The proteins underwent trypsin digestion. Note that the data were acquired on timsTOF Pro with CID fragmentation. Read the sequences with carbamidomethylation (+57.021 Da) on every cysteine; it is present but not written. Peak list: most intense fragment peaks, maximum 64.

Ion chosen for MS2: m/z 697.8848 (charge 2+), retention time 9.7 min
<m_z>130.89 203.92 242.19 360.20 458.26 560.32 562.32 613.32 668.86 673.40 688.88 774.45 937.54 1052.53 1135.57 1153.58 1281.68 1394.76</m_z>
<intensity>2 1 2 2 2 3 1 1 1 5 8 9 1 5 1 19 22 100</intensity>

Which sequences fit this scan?
- IKTDYTLSIANR, probability 99%

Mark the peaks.
242.19 is b2 | 360.20 is y3 | 458.26 is b4 | 560.32 is y5 | 673.40 is y6 | 688.88 is precursor-H2O^2+ | 774.45 is y7 | 1052.53 is y9 | 1135.57 is y10-H2O | 1153.58 is y10 | 1281.68 is y11 | 1394.76 is precursor

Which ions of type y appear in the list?
y3, y5, y6, y7, y9, y10 and y11.

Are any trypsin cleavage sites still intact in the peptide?
1, C-terminal to K2.

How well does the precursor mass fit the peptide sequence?
A theoretical m/z of 697.8855 puts the error at -1.1 ppm.

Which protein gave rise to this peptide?
Serpin B12 (SERPINB12, Q96P63), residues 106 to 117.